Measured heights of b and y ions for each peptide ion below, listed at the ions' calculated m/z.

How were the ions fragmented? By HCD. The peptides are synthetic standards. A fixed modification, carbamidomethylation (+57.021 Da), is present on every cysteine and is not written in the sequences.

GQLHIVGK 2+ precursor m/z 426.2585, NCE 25
mz: 666.4297 abundance: 100 ion: y6
mz: 186.0873 abundance: 81 ion: b2
mz: 553.3456 abundance: 65 ion: y5
mz: 204.1343 abundance: 48 ion: y2
mz: 648.3828 abundance: 37 ion: b6
mz: 303.2027 abundance: 30 ion: y3
mz: 416.2867 abundance: 29 ion: y4
mz: 333.7185 abundance: 28 ion: y6++
mz: 549.3143 abundance: 26 ion: b5
mz: 436.2303 abundance: 22 ion: b4
mz: 705.4042 abundance: 17 ion: b7
mz: 147.1128 abundance: 15 ion: y1
mz: 299.1714 abundance: 9 ion: b3
mz: 277.1765 abundance: 7 ion: y5++
mz: 397.7478 abundance: 6 ion: y7++

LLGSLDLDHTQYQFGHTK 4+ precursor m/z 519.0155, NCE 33
mz: 795.3708 abundance: 100 ion: y13++
mz: 589.3093 abundance: 63 ion: y5
mz: 227.1754 abundance: 46 ion: b2
mz: 851.9128 abundance: 40 ion: y14++
mz: 442.2408 abundance: 34 ion: y4
mz: 623.8018 abundance: 31 ion: y10++
mz: 737.8573 abundance: 29 ion: y12++
mz: 880.4312 abundance: 29 ion: y7
mz: 1109.5375 abundance: 29 ion: y9
mz: 248.1605 abundance: 28 ion: y2
mz: 681.3153 abundance: 23 ion: y11++
mz: 923.9396 abundance: 22 ion: y16++
mz: 717.3679 abundance: 21 ion: y6
mz: 385.2194 abundance: 16 ion: y3
mz: 1008.4897 abundance: 16 ion: y8
mz: 895.4288 abundance: 14 ion: y15++
mz: 147.1128 abundance: 6 ion: y1
mz: 1246.5963 abundance: 6 ion: y10
mz: 284.1969 abundance: 5 ion: b3
mz: 295.1583 abundance: 2 ion: y5++
mz: 568.2776 abundance: 2 ion: y14+++
mz: 530.5829 abundance: 2 ion: y13+++
mz: 1361.6233 abundance: 2 ion: y11
mz: 555.2723 abundance: 2 ion: y9++
mz: 440.7192 abundance: 2 ion: y7++
mz: 371.2289 abundance: 1 ion: b4
mz: 193.1133 abundance: 1 ion: y3++

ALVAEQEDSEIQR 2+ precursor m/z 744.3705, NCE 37
mz: 185.1284 abundance: 100 ion: b2
mz: 632.3362 abundance: 59 ion: y5
mz: 1204.5441 abundance: 50 ion: y10
mz: 284.1969 abundance: 40 ion: b3
mz: 1004.4644 abundance: 32 ion: y8
mz: 876.4058 abundance: 32 ion: y7
mz: 747.3632 abundance: 30 ion: y6
mz: 1133.5070 abundance: 29 ion: y9
mz: 175.1190 abundance: 23 ion: y1
mz: 416.2616 abundance: 22 ion: y3
mz: 303.1775 abundance: 17 ion: y2
mz: 1303.6124 abundance: 10 ion: y11
mz: 545.3042 abundance: 8 ion: y4
mz: 355.2340 abundance: 7 ion: b4
mz: 484.2766 abundance: 2 ion: b5
mz: 502.7358 abundance: 1 ion: y8++
mz: 612.3351 abundance: 1 ion: b6
mz: 741.3777 abundance: 1 ion: b7
mz: 1416.6965 abundance: 1 ion: y12

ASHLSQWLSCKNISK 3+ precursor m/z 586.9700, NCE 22
mz: 732.3874 abundance: 100 ion: y12++
mz: 675.8453 abundance: 96 ion: y11++
mz: 836.4294 abundance: 66 ion: y7
mz: 296.1353 abundance: 46 ion: b3
mz: 749.3975 abundance: 40 ion: y6
mz: 800.9169 abundance: 38 ion: y13++
mz: 810.3893 abundance: 30 ion: b7
mz: 409.2194 abundance: 29 ion: b4
mz: 568.3000 abundance: 29 ion: y9++
mz: 806.8987 abundance: 24 ion: b14++
mz: 147.1128 abundance: 21 ion: y1
mz: 418.7184 abundance: 21 ion: y7++
mz: 624.3100 abundance: 20 ion: b6
mz: 763.3826 abundance: 19 ion: b13++
mz: 234.1448 abundance: 19 ion: y2
mz: 405.6983 abundance: 16 ion: b7++
mz: 632.3293 abundance: 13 ion: y10++
mz: 949.5135 abundance: 13 ion: y8
mz: 706.8406 abundance: 13 ion: b12++
mz: 923.4734 abundance: 12 ion: b8
mz: 462.2403 abundance: 11 ion: b8++
mz: 475.2604 abundance: 11 ion: y8++
mz: 159.0764 abundance: 10 ion: b2
mz: 505.7563 abundance: 7 ion: b9++
mz: 496.2514 abundance: 7 ion: b5
mz: 461.2718 abundance: 4 ion: y4

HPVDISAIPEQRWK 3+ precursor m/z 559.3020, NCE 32
mz: 843.4471 abundance: 100 ion: y6
mz: 422.2272 abundance: 55 ion: y6++
mz: 720.3675 abundance: 44 ion: b7
mz: 617.3518 abundance: 15 ion: y4
mz: 746.3944 abundance: 11 ion: y5
mz: 235.1190 abundance: 10 ion: b2
mz: 833.4516 abundance: 9 ion: b8
mz: 649.3304 abundance: 7 ion: b6
mz: 562.2984 abundance: 4 ion: b5
mz: 769.9199 abundance: 4 ion: y13++
mz: 449.2143 abundance: 3 ion: b4
mz: 956.5312 abundance: 3 ion: y7
mz: 1114.6003 abundance: 2 ion: y9
mz: 672.3569 abundance: 2 ion: b12++
mz: 478.7693 abundance: 2 ion: y7++
mz: 671.8593 abundance: 2 ion: y11++
mz: 1027.5684 abundance: 2 ion: y8
mz: 514.2878 abundance: 2 ion: y8++
mz: 147.1128 abundance: 1 ion: y1
mz: 334.1874 abundance: 1 ion: b3
mz: 489.2932 abundance: 1 ion: y3
mz: 309.1795 abundance: 1 ion: y4++
mz: 325.1689 abundance: 1 ion: b6++
mz: 765.3966 abundance: 1 ion: b13++
mz: 333.1921 abundance: 1 ion: y2
mz: 557.8038 abundance: 1 ion: y9++
mz: 373.7008 abundance: 1 ion: y5++
mz: 1342.7114 abundance: 1 ion: y11
mz: 1343.7067 abundance: 1 ion: b12
mz: 1227.6844 abundance: 1 ion: y10
mz: 360.6874 abundance: 1 ion: b7++

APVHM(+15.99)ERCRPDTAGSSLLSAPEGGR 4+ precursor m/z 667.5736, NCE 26
mz: 515.2573 abundance: 100 ion: y5
mz: 941.4384 abundance: 83 ion: b17++
mz: 673.3264 abundance: 73 ion: y7
mz: 884.8963 abundance: 39 ion: b16++
mz: 258.1323 abundance: 35 ion: y5++
mz: 586.2944 abundance: 22 ion: y6
mz: 1077.0150 abundance: 13 ion: b20++
mz: 786.4105 abundance: 13 ion: y8
mz: 997.9804 abundance: 11 ion: b18++
mz: 694.6667 abundance: 10 ion: b19+++
mz: 627.9613 abundance: 9 ion: b17+++
mz: 293.6508 abundance: 8 ion: y6++
mz: 683.3112 abundance: 7 ion: b11++
mz: 289.1619 abundance: 7 ion: y3
mz: 590.2667 abundance: 6 ion: b16+++
mz: 665.6560 abundance: 6 ion: b18+++
mz: 418.2045 abundance: 5 ion: y4
mz: 797.8643 abundance: 4 ion: b14++
mz: 1041.4963 abundance: 4 ion: b19++
mz: 793.7109 abundance: 3 ion: b22+++

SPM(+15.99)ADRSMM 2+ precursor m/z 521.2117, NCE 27
mz: 477.6957 abundance: 100 ion: y8++
mz: 710.2960 abundance: 46 ion: y6
mz: 857.3314 abundance: 37 ion: y7
mz: 150.0583 abundance: 18 ion: y1
mz: 639.2589 abundance: 16 ion: y5
mz: 185.0921 abundance: 13 ion: b2
mz: 429.1693 abundance: 12 ion: y7++
mz: 446.6862 abundance: 10 ion: b8++
mz: 892.3652 abundance: 10 ion: b8
mz: 381.1660 abundance: 8 ion: b7++
mz: 761.3246 abundance: 7 ion: b7
mz: 403.1646 abundance: 6 ion: b4
mz: 524.2319 abundance: 6 ion: y4
mz: 674.2927 abundance: 3 ion: b6
mz: 332.1275 abundance: 3 ion: b3